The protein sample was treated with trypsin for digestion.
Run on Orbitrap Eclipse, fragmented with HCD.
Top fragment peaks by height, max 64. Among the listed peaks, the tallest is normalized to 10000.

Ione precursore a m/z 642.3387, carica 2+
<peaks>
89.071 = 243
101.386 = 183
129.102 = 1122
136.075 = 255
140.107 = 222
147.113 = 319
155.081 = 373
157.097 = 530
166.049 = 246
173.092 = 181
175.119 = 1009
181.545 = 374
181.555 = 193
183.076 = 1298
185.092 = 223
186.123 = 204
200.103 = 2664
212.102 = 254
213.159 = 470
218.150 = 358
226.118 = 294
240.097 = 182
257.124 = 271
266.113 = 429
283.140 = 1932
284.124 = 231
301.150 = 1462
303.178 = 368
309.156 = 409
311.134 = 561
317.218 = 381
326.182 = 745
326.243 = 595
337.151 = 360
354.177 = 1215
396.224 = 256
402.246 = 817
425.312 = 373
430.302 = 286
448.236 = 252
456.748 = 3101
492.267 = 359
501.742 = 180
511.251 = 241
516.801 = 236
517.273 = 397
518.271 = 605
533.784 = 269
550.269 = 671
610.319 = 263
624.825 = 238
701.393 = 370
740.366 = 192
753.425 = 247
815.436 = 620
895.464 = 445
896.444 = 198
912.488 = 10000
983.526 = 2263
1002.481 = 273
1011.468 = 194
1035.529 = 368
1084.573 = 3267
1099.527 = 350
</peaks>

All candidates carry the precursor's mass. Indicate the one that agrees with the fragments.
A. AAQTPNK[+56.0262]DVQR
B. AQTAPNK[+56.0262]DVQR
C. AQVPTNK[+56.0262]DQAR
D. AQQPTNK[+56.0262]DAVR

B, i.e. AQTAPNK[+56.0262]DVQR. Match counts for b and y ions: 8 for A, 13 for B, 4 for C and 3 for D.

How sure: highly likely
Annotated peaks:
- 175.12: y1
- 303.18: y2
- 402.25: y3
- 517.27: y4
- 701.39: y5
- 815.44: y6
- 912.49: y7
- 456.75: y7++
- 983.53: y8
- 492.27: y8++
- 1084.57: y9
- 200.10: b2
- 301.15: b3
- 895.46: y7-NH3
- 448.24: y7-NH3++
- 533.78: y9-H2O++
- 183.08: b2-NH3
- 283.14: b3-H2O
- 284.12: b3-NH3
- 354.18: b4-H2O
- 155.08: internal TA-H2O
- 173.09: internal TA
- 212.10: internal PN
- 396.22: internal PNK[+56.0262]
- 511.25: internal PNK[+56.0262]D
- 610.32: internal PNK[+56.0262]DV